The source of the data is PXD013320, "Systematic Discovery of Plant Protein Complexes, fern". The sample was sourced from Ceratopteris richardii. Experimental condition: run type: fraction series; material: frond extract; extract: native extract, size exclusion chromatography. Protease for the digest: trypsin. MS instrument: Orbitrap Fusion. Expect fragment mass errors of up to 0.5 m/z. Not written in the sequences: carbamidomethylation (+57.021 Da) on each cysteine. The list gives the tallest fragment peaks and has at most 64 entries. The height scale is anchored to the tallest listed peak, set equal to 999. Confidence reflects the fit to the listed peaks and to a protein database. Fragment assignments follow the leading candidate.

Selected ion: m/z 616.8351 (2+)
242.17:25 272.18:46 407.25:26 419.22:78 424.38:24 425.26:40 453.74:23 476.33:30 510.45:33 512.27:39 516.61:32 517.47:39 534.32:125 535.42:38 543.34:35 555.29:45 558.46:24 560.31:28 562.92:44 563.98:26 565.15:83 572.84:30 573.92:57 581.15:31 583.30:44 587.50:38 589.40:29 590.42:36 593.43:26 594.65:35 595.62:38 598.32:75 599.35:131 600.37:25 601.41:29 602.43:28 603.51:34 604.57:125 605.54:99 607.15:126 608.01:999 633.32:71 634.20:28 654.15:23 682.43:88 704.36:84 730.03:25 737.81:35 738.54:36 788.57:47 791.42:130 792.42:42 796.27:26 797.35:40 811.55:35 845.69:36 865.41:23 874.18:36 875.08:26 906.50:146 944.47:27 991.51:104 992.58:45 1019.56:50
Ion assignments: b2+ (242.17) | y2+ (272.18) | y3+ (419.22) | b4-NH3+ (425.26) | b5-NH3+ (512.27) | y4+ (534.32) | y4+ isotope (535.42) | b6-NH3+ (583.30) | b6+ (600.37) | precursor-H2O++ (608.01) | y5+ (633.32) | y5+ isotope (634.20) | b7-NH3+ (682.43) | y6+ (704.36) | y7+ (791.42) | y7+ isotope (792.42) | b8-NH3+ (797.35) | b9-NH3+ (944.47) | y9+ (991.51) | y9+ isotope (992.58)
Sequence: QLSLSAVDFPR
Chance of being right: 0.99
Alternative assignments: none
Calculated monoisotopic mass: 1231.6561 Da
Precursor error: -0.4 ppm
Intensity explained: 51%
Protein's organism: Ceratopteris richardii